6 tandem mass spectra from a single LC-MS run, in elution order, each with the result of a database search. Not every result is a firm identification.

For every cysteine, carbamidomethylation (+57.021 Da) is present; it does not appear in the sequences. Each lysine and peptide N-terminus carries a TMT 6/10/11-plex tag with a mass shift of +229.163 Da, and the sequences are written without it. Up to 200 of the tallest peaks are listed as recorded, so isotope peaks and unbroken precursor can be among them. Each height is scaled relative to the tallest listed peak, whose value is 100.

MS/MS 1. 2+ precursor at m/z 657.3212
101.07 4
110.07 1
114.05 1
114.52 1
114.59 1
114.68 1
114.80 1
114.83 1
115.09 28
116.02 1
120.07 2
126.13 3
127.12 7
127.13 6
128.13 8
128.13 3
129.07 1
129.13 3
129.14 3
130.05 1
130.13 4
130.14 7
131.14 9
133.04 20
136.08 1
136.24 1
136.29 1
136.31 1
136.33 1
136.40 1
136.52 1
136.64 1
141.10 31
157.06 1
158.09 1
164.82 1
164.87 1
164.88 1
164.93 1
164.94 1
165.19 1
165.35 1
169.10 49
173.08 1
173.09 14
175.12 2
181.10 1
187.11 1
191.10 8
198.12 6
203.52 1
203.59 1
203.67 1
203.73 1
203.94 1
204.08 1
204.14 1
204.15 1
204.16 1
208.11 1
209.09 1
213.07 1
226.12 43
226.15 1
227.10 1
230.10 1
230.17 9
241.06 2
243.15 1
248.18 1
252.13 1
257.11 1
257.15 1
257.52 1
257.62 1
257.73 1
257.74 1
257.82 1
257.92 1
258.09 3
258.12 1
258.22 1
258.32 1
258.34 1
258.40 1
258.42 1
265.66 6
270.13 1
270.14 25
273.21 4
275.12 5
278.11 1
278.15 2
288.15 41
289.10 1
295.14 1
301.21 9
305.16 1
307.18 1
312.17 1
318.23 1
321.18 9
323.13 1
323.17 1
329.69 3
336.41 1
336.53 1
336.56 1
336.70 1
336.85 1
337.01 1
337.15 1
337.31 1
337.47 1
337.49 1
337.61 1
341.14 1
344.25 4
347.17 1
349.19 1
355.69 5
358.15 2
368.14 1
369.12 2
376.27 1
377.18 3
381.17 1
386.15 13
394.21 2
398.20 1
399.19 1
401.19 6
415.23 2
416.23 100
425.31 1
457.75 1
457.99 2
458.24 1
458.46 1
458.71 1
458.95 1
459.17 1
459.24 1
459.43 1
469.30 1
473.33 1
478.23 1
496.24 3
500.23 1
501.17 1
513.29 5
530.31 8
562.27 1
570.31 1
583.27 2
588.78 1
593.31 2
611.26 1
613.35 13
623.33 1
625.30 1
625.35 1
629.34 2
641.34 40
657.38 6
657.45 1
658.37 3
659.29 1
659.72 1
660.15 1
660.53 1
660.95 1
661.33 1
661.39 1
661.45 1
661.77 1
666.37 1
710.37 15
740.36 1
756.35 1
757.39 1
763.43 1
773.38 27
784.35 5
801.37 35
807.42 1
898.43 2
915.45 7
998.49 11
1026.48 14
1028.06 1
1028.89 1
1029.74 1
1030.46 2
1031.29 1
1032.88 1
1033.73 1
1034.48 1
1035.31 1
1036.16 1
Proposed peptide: no peptide assigned
Measured neutral mass: 1312.628 Da

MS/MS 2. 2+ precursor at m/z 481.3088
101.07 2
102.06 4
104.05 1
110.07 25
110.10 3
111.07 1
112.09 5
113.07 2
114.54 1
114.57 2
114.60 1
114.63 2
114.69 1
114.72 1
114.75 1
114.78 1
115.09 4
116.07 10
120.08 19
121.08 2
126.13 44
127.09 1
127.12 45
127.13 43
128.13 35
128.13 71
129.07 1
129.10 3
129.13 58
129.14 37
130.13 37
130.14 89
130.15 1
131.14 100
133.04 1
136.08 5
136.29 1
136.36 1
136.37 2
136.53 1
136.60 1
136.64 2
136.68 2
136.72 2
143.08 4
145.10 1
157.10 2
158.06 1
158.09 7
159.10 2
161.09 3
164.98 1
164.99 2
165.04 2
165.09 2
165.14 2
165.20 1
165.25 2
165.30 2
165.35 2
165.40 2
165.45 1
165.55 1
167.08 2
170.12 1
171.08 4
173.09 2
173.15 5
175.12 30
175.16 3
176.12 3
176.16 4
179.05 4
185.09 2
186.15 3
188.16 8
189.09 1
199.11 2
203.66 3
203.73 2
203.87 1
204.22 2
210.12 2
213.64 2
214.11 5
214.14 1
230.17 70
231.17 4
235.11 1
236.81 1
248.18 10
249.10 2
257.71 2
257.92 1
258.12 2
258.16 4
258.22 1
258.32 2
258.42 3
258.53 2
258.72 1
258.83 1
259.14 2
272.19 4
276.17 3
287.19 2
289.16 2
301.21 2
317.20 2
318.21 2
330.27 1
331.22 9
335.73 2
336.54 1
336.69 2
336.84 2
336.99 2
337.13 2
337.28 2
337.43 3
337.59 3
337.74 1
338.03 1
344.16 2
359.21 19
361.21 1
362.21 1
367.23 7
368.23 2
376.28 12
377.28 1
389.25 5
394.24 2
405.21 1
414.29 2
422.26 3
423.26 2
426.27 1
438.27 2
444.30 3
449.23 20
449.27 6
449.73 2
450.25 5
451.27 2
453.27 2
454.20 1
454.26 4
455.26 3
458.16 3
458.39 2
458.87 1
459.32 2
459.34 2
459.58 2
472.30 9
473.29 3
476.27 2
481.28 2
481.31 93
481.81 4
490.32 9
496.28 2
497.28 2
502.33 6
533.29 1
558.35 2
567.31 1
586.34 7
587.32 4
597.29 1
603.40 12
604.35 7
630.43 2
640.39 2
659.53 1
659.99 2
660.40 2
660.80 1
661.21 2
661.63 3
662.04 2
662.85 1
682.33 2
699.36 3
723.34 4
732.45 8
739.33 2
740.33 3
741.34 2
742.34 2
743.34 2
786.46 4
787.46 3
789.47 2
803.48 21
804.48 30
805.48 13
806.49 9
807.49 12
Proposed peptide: unidentified
Measured neutral mass: 960.603 Da

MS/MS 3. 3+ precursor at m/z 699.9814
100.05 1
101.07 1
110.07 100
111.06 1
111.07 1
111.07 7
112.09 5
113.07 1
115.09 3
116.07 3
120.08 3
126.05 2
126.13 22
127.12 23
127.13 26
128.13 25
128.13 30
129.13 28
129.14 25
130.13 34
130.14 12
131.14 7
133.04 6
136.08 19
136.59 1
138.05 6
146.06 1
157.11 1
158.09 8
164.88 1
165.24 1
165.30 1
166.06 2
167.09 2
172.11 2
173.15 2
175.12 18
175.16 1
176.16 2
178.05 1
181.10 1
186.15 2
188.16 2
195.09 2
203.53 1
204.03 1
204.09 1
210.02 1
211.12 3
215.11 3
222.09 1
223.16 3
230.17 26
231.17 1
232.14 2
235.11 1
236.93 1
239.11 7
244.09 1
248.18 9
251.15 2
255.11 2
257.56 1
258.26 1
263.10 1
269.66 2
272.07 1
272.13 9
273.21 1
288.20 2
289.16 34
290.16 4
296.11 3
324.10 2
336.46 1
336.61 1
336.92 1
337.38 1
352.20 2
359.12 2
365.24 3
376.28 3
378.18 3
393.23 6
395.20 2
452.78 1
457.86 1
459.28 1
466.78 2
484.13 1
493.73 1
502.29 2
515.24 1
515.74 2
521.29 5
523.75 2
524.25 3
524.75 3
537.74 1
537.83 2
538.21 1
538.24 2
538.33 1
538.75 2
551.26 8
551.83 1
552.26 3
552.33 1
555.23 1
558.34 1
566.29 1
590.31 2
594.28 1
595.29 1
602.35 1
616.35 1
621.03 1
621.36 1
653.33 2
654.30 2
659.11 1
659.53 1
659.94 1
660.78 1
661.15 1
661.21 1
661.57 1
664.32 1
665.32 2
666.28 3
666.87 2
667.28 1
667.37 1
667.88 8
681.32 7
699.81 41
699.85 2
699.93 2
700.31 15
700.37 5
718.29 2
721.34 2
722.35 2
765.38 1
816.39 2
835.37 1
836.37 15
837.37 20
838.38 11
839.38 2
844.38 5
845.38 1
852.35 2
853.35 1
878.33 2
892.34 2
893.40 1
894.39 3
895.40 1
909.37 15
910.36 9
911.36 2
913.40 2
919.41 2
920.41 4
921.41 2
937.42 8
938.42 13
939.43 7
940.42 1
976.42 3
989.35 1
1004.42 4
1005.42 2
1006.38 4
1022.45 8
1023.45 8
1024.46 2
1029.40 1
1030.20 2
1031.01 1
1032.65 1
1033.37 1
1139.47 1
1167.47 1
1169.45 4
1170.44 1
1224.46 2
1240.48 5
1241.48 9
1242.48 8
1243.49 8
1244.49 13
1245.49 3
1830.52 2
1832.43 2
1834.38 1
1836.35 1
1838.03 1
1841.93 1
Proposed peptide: no confident match
Measured neutral mass: 2096.922 Da
Seems to contain ions of: YQCYCYGR, 2+, precursor 699.81. Ions: 175.12 is y1; 232.14 is y2; 395.20 is y3; 521.29 is b2; 555.23 is y4; 681.32 is b3; 718.29 is y5; 844.38 is b4; 878.33 is y6; 1004.42 is b5; 1006.38 is y7

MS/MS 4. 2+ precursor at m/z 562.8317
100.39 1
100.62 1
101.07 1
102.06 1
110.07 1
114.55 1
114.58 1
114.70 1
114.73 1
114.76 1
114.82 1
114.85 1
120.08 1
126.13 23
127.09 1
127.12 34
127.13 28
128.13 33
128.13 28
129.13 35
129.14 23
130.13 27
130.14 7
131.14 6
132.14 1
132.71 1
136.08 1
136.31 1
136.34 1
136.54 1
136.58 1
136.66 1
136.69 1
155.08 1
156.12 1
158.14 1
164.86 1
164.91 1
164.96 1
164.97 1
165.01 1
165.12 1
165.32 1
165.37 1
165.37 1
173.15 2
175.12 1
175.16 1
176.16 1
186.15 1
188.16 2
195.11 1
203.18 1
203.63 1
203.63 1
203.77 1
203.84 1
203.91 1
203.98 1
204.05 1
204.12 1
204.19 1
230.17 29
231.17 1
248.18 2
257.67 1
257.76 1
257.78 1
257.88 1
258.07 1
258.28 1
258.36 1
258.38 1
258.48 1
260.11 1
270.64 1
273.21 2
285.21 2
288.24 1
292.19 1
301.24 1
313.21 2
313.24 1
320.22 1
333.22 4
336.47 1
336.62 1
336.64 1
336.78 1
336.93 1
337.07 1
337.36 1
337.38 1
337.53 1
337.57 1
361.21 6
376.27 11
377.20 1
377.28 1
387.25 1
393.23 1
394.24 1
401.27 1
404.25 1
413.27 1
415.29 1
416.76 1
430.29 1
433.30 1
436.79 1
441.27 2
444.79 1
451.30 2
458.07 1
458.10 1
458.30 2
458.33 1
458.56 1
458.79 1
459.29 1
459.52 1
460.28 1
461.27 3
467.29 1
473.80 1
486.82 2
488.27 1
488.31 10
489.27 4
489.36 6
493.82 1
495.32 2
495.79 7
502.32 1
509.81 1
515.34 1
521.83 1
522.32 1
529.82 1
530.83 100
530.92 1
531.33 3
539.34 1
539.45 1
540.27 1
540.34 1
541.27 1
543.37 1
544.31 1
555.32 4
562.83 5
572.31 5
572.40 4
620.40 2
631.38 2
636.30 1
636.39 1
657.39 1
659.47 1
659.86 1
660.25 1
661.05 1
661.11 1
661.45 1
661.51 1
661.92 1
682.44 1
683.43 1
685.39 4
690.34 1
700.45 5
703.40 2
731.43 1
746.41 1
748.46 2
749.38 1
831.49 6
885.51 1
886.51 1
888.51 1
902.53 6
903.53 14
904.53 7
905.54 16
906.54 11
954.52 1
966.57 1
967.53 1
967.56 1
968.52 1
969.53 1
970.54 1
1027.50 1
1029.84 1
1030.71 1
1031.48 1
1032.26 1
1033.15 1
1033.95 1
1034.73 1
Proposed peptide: unknown
Measured neutral mass: 1123.649 Da

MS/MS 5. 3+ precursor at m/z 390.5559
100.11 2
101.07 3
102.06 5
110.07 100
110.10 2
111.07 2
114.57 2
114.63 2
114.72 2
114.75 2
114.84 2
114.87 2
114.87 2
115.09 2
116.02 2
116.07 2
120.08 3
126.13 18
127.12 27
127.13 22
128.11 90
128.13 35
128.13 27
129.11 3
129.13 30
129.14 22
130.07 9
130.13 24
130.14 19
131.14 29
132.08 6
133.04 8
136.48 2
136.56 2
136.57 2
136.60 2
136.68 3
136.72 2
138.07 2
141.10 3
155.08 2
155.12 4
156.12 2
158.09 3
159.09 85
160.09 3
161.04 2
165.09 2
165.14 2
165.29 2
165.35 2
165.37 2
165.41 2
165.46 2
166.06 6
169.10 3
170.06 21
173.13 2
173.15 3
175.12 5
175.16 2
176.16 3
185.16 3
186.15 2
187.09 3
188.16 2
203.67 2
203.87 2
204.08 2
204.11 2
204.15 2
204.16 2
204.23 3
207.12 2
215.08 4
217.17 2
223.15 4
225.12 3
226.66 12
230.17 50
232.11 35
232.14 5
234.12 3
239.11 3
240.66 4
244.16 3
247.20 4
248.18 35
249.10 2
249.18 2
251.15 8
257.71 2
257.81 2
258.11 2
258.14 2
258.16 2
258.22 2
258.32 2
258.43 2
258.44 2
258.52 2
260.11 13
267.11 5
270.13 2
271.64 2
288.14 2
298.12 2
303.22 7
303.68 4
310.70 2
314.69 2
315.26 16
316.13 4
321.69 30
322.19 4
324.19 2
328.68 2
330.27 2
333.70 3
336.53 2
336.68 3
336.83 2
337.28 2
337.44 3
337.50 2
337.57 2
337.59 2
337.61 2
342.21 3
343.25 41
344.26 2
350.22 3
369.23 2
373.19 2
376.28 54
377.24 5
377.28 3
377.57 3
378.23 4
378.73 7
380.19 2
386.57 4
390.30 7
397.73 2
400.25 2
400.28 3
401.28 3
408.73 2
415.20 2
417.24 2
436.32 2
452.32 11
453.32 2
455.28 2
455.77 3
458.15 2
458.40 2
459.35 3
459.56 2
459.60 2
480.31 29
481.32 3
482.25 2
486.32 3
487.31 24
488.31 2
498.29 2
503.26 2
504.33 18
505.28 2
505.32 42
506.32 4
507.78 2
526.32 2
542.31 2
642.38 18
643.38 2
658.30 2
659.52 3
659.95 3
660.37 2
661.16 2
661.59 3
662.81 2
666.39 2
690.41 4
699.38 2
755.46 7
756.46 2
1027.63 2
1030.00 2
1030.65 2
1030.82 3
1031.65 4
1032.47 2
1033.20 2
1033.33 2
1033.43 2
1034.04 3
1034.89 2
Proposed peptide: unknown
Measured neutral mass: 1168.646 Da

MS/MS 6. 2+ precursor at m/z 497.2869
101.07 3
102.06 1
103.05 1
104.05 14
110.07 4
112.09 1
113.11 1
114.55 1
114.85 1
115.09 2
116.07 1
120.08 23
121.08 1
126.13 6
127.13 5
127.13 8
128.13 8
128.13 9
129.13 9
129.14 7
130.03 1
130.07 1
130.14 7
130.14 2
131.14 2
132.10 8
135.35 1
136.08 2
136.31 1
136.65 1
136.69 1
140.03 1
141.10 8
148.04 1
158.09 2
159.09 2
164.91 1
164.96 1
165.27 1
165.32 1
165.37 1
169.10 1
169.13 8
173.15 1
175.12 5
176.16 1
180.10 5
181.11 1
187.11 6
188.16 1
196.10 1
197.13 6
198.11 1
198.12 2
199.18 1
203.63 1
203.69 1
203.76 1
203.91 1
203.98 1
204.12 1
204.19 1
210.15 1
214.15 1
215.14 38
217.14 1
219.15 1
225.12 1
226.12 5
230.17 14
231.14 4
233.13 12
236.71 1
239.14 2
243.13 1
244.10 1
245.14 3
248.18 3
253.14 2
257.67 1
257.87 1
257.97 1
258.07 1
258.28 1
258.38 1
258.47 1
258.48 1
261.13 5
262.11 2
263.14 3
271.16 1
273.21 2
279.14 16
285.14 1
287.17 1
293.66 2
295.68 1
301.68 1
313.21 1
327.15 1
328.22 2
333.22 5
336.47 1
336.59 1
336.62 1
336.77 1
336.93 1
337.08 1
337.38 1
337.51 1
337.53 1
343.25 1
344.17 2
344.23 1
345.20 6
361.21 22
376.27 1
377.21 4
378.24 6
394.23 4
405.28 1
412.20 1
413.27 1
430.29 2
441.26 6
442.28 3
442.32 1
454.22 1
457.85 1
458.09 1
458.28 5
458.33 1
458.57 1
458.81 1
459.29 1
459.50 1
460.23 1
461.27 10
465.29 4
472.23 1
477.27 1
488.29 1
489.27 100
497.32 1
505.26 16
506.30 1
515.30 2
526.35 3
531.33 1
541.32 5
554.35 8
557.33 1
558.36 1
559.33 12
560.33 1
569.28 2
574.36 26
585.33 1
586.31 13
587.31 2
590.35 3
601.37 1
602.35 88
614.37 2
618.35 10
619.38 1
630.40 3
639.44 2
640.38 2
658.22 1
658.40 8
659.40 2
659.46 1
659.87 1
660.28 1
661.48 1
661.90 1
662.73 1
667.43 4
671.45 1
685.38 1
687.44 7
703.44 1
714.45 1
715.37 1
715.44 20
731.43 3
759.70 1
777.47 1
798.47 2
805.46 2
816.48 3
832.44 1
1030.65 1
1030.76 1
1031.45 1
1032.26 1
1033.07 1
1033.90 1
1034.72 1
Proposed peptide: no reliable match
Measured neutral mass: 992.559 Da

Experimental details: Sample organism: Mus musculus. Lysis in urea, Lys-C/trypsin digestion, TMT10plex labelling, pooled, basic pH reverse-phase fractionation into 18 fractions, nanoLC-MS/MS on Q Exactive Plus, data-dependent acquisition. The protein sample was treated with trypsin for digestion. Fragmentation | HCD.